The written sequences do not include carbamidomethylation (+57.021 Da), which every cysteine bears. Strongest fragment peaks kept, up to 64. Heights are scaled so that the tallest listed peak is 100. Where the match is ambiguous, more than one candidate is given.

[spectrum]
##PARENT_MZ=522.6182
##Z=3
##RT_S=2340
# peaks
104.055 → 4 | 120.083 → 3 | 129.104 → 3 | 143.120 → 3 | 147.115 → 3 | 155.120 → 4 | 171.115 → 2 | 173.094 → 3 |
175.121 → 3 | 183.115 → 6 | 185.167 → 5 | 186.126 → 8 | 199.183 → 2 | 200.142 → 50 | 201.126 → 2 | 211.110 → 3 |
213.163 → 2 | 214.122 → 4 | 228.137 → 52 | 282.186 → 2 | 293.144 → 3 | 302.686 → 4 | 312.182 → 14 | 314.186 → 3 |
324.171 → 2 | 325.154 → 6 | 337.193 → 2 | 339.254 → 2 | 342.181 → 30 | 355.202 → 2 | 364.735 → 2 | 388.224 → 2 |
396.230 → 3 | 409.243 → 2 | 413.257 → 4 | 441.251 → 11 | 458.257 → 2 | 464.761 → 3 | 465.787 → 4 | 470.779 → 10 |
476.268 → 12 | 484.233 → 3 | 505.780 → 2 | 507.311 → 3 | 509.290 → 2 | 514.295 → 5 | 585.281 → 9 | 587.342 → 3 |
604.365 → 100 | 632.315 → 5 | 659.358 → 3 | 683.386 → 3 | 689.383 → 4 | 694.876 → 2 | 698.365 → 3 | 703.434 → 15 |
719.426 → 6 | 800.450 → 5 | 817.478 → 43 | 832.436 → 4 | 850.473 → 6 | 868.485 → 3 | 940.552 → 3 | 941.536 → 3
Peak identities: 104.055 is imm M; 173.094 is a2+; 175.121 is y1+; 293.144 is y5++; 312.182 is y2+; 484.233 is y4+; 509.290 is b5-H2O+; 585.281 is y5+; 683.386 is y12++; 698.365 is y6+; 719.426 is b7-H2O+; 850.473 is b8-H2O+; 868.485 is b8+
Best candidate: EAGIRPIMITGDHR, probable
Monoisotopic mass: 1564.8144 Da
Cleavages seen: 6 of 13
Source protein: P-type Ca(2+) transporter (RAK27_10050, A0AAW9K9P9)
Residues: 535-548
Protein's organism: Carnobacterium maltaromaticum
Neutral mass: 1564.833 Da
Order taken from the database: E1-A2, G3-M8, G11-D12

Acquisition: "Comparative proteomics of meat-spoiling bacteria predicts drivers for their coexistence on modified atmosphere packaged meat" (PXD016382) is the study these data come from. Conditions of this sample: material: bacterial cells; medium: meat simulation medium; time: exponential growth phase. The peptides come from proteins digested with trypsin. Instrument and fragmentation method: Q Exactive HF-X, HCD.